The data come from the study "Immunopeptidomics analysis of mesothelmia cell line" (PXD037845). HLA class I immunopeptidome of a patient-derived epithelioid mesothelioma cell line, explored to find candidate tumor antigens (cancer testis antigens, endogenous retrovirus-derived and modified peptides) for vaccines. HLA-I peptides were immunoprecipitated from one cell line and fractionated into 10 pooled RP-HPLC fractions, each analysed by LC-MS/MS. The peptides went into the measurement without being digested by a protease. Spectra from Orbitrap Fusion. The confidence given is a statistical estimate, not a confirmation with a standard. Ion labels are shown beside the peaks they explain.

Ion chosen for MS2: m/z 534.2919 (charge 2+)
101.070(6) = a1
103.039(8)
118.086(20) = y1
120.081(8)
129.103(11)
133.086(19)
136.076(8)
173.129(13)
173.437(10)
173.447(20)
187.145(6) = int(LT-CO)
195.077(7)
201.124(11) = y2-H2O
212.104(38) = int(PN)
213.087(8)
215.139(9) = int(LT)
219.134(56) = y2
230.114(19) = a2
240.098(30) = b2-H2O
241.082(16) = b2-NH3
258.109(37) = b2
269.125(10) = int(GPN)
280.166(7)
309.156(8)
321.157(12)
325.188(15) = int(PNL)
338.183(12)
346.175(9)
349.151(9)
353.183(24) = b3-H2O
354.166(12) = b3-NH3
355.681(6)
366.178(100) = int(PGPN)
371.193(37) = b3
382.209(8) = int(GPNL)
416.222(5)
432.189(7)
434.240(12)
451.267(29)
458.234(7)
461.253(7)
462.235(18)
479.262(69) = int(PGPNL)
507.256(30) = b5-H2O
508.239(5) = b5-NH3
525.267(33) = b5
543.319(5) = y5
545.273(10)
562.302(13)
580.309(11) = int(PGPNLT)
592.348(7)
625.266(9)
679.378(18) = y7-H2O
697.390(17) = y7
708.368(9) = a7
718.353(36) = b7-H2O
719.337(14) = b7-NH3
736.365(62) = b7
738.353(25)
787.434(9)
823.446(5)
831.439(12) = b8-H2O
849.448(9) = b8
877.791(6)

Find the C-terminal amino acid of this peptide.
Valine, symbol V.

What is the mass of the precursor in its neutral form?
Multiplying (m/z − 1.00728) by 2 gives a neutral mass of 1066.569 Da.

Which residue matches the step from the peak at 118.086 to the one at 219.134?
The difference is 101.048, which corresponds to threonine (T), residue mass 101.048.

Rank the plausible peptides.
QELPGPNLTV
Conf.: 99%
Other possibilities: -

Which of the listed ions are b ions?
b2, b3, b5, b7 and b8.

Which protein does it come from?
Protein crumbs homolog 2 (CRB2, Q5IJ48), residues 663 to 672.

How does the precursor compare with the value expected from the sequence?
Error +3.2 ppm vs. calculated m/z 534.2902.